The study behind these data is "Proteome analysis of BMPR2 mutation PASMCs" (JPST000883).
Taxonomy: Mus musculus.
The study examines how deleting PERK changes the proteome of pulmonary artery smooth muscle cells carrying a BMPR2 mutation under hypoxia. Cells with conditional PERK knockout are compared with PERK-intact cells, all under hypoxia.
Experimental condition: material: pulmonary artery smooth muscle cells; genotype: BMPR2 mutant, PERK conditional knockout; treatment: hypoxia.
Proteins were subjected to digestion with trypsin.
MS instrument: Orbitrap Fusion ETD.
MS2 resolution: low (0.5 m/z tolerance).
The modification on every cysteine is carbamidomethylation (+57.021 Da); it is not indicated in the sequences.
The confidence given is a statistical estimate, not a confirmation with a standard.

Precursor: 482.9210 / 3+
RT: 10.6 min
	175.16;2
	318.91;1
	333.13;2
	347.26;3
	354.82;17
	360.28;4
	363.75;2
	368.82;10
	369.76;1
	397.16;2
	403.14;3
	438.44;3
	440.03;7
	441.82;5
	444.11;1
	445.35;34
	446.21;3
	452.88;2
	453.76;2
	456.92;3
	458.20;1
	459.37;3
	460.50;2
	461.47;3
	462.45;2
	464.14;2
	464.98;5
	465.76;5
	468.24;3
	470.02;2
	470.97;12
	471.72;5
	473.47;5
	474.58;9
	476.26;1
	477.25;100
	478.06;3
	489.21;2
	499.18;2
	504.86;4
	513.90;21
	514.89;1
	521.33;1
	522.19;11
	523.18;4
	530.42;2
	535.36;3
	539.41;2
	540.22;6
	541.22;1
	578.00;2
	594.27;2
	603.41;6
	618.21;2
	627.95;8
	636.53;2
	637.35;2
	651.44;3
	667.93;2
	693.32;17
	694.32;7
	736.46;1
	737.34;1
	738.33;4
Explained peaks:
ion	m/z
y3	360.28
y4	489.21
y6	693.32
y6++	347.26
y8++	445.35
y9++	513.90
y10++	578.00
b4-H2O	540.22
b6-H2O++	368.82
b8-H2O++	470.97
prec-H2O+++	477.25
b4-H2O M+1	541.22
y6 M+1	694.32
Putative IDs:
#1 EYKHPVGFEGKR, high, 99%
Elemental formula: C66H99N19O18
Monoisotopic mass: 1445.7415 Da
Intensity explained: 57%
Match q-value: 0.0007
Protein match: Dimethylaniline monooxygenase [N-oxide-forming] 2 (Fmo2, Q8K2I3)
Location: 175-186
Precursor neutral mass: 1445.741 Da
Residues the ladder does not order: E1-Y2, P5-V6, G7-F8, G10-R12